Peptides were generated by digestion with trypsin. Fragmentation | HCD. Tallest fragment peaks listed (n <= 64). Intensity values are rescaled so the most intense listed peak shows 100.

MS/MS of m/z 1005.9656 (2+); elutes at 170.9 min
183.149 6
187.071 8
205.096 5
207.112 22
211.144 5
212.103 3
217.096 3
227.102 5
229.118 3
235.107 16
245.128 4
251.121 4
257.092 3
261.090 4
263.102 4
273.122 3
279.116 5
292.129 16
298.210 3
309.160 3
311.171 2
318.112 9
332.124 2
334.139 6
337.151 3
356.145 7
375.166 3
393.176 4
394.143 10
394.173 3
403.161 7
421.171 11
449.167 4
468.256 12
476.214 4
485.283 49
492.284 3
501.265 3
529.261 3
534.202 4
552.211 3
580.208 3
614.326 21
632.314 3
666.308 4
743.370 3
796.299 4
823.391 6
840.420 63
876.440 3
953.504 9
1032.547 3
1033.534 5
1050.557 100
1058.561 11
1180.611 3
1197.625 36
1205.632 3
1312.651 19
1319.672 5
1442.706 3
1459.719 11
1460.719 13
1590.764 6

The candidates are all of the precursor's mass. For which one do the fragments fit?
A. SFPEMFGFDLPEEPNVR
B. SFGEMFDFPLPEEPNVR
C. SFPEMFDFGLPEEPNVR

Option B, SFGEMFDFPLPEEPNVR.

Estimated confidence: secure, 99%
Interpreted peaks: 183.15 [internal-PL-CO] | 187.07 [internal-GE] | 205.10 [internal-FG] | 207.11 [a2] | 211.14 [internal-PL] | 212.10 [internal-PN] | 217.10 [b2-H2O] | 227.10 [internal-PE] | 235.11 [b2] | 245.13 [internal-FP] | 251.12 [internal-MF-CO] | 261.09 [internal-EM] | 263.10 [internal-FD] | 279.12 [internal-MF] | 292.13 [b3] | 311.17 [internal-PNV] | 318.11 [internal-GEM] | 334.14 [internal-FGE] | 356.15 [internal-PEE] | 393.18 [a4] | 394.14 [internal-MFD] | 403.16 [b4-H2O] | 421.17 [b4] | 468.26 [y4-NH3] | 485.28 [y4] | 534.20 [b5-H2O] | 552.21 [b5] | 614.33 [y5] | 666.31 [internal-PEEPNV] | 743.37 [y6] | 796.30 [b7-H2O] | 823.39 [y7-NH3] | 840.42 [y7] | 953.50 [y8] | 1032.55 [y9-H2O] | 1033.53 [y9-NH3] | 1050.56 [y9] | 1197.63 [y10] | 1312.65 [y11] | 1442.71 [y12-NH3] | 1459.72 [y12] | 1460.72 [y12 M+1] | 1590.76 [y13]